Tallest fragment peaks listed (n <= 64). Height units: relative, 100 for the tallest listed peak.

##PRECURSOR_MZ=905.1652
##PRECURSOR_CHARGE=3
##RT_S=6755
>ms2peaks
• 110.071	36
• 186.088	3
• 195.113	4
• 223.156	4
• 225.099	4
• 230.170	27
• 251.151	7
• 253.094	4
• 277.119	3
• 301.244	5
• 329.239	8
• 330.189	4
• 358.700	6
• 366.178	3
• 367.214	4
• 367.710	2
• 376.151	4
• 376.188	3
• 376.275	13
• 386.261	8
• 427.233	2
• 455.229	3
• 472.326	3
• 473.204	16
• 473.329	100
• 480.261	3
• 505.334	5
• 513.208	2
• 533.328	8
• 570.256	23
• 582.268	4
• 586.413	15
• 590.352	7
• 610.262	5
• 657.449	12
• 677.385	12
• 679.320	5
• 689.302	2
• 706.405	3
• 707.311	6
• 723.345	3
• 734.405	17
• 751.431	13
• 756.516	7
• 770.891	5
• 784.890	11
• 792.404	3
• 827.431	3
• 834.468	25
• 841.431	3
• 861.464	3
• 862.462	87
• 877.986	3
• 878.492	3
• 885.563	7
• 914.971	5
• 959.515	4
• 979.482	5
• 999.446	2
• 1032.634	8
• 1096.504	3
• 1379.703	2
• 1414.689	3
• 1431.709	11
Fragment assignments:
376.28,y1
473.33,y2
586.41,y3
657.45,y4
756.52,y5
885.56,y6
1032.63,y7
877.99,y13²⁺
329.24,b1
386.26,b2
533.33,b3
590.35,b4
677.39,b5
734.41,b6
862.46,b7
959.52,b8
1431.71,b12
784.89,b13²⁺
841.43,b14²⁺
914.97,b15²⁺
979.48,b16²⁺
1414.69,b12-NH3
301.24,a1
505.33,a3
706.41,a6
834.47,a7
186.09,internal GQ
195.11,internal PP
223.16,internal HL-CO
225.10,internal DH-CO
251.15,internal HL
253.09,internal DH
277.12,internal FE
366.18,internal DHL
376.15,internal PYD
376.19,internal FEV
455.23,internal PPPY
473.20,internal PPYD
513.21,internal PYDH
570.26,internal PPPYD
610.26,internal PPYDH
707.31,internal PPPYDH
723.35,internal PPYDHL
110.07,Imm-H
230.17,intact tag
878.49,y13²⁺ iso1
Candidate: [TMT6plex]-VGFGSGQPPPYDHLFEVALPK[TMT6plex] (confidence 0.99)
Modified residues: a TMT 6/10/11-plex tag on the N-terminus and a TMT 6/10/11-plex tag on K21
Formula: C123[13C]8H195N27[15N]2O33
Precursor error: +2.1 ppm
From protein: Hamartin (TSC1, Q92574)
Order not shown by the fragments: P9-D12

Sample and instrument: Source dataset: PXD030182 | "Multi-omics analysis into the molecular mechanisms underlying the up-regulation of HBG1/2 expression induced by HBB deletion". organism=Homo sapiens. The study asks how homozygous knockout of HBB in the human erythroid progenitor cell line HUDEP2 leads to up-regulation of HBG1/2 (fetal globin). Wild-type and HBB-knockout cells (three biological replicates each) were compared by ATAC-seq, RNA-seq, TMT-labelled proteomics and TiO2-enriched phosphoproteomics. The sample: strain: HUDEP2; material: cells; mixed conditions: wild type and HBB knockout. Proteins were cut into peptides with trypsin. Acquired on LTQ Orbitrap with HCD.